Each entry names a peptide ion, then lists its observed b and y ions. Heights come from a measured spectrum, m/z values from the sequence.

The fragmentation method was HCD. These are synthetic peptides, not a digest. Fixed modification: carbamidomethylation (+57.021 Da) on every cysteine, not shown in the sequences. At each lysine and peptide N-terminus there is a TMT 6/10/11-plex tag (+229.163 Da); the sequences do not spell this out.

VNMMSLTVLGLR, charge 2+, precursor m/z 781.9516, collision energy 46
175.119 999 y1
288.203 80 y2
329.239 480 b1
345.224 130 y3
443.282 779 b2
458.309 140 y4
557.377 130 y5
574.322 699 b3
658.425 90 y6
705.363 519 b4
771.509 60 y7
792.395 769 b5
858.541 110 y8
905.479 250 b6
1006.526 240 b7
1120.622 70 y10
1218.679 30 b9
1234.665 120 y11

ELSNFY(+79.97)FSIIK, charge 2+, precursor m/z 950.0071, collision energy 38
359.213 719 b1
376.276 999 y1
472.297 380 b2
489.360 490 y2
559.329 240 b3
602.444 190 y3
673.372 280 b4
689.476 250 y4
820.440 250 b5
836.544 170 y5
1063.470 130 b6
1079.574 80 y6
1210.538 80 b7
1226.642 50 y7
1297.570 60 b8
1340.685 40 y8
1410.654 50 b9
1427.717 60 y9
1523.739 40 b10
1540.801 30 y10

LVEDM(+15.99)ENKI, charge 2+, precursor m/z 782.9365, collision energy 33
343.254 859 b1
442.323 589 b2
489.360 150 y2
571.365 340 b3
603.403 330 y3
686.392 999 b4
717.389 410 b8²⁺
732.445 180 y4
833.428 80 b5
879.481 350 y5
962.470 80 b6
994.508 90 y6
1123.550 200 y7
1222.619 240 y8